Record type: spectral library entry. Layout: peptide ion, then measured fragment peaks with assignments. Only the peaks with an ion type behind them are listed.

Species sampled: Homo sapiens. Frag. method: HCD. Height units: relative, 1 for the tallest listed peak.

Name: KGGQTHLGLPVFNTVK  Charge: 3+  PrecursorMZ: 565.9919
110.0720 (0.225) "imm. H"
120.0814 (0.244) "imm. F"
129.1028 (0.450) "y1-H2O"
147.1133 (0.171) "y1"
305.1593 (0.307) "b6²⁺"
361.7021 (0.157) "b7²⁺"
381.7006 (0.193) "b8-NH3²⁺"
390.2127 (0.729) "b8²⁺"
402.7355 (0.474) "y7²⁺"
446.7550 (0.252) "b9²⁺"
608.3433 (0.336) "y5"
609.3125 (0.483) "b6"
707.4141 (0.133) "y6"
779.4211 (0.196) "b8"
804.4647 (1.000) "y7"
892.5033 (0.266) "b9"
974.5704 (0.325) "y9"
Assignment confidence: high, 99%

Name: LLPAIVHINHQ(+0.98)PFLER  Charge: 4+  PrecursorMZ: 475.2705
199.1805 (0.550) "a2"
227.1749 (0.148) "b2"
237.1346 (0.047) "internal VH"
282.1809 (0.141) "internal LPA"
284.1963 (0.081) "internal AIV"
304.1615 (0.056) "y2"
331.1869 (0.204) "y5²⁺"
350.2179 (0.077) "internal IVH"
417.2447 (0.128) "y3"
418.7287 (0.096) "y14⁴⁺"
418.9804 (0.062) "y14⁴⁺ iso1"
464.2404 (0.064) "y7²⁺"
518.3086 (0.092) "internal PAIVH"
557.9703 (0.209) "y14³⁺"
564.3151 (0.135) "y4"
577.8024 (0.061) "y9²⁺"
646.3304 (0.259) "y10²⁺"
661.3665 (1.000) "y5"
695.8652 (0.169) "y11²⁺"
752.4080 (0.205) "y12²⁺"
787.9253 (0.245) "y13²⁺"
790.4076 (0.135) "y6"
927.4662 (0.071) "y7"
1041.5051 (0.140) "y8"
1154.5896 (0.091) "y9"
Assignment confidence: high, 99%

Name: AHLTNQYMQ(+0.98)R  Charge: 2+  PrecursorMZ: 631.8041
181.1084 (0.154) "a2"
209.1034 (0.862) "b2"
223.1553 (0.028) "internal HL-CO"
251.1508 (0.085) "internal HL"
322.1873 (0.250) "b3"
596.2835 (0.231) "y9²⁺"
598.2711 (0.035) "y4"
622.7932 (0.087) "parent-H2O²⁺"
726.3282 (0.066) "y5"
840.3712 (0.158) "y6"
941.4145 (0.681) "y7"
1036.4904 (0.075) "y8-H2O"
1054.4969 (1.000) "y8"
Assignment confidence: fairly high, 90%
Close rivals: AHLTNQ(+0.98)YMQR (very low, 5%)